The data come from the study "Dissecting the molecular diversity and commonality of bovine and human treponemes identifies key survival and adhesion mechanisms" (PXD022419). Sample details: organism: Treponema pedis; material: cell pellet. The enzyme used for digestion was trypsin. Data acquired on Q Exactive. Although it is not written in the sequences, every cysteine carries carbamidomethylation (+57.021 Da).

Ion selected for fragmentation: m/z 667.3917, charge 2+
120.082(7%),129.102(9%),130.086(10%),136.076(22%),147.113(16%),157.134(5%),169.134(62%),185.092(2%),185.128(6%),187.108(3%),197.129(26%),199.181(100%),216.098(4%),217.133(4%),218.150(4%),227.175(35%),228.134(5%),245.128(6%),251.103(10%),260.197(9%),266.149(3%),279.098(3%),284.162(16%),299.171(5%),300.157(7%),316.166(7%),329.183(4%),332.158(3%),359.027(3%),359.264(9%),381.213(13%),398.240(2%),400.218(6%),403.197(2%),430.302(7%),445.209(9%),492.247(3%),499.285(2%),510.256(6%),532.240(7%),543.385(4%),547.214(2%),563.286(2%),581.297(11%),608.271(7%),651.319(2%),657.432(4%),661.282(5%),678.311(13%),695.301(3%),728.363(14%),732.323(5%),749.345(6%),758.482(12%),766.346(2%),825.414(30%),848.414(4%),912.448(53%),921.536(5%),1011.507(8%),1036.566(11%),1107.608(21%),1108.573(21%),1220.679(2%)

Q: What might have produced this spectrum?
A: {"ILADYTNLAVIK": "very strong"}

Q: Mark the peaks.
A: y_1-H2O 129.102; y_1-NH3 130.086; immonium Y 136.076; y_1 147.113; a_2 199.181; b_2 227.175; y_2 260.197; int(NLA) 299.171; int(LAD) 300.157; int(TNL) 329.183; y_3 359.264; int(NLAV) 398.240; int(TNLA) 400.218; y_4 430.302; int(YTNL) 492.247; y_5 543.385; y_6 657.432; y_7 758.482; y_8 921.536; y_9 1036.566; y_10 1107.608; y_11 1220.679

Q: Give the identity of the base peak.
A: At m/z 199.181: a_2, corresponding to the first 2 residues (IL), charge 1+, minus CO.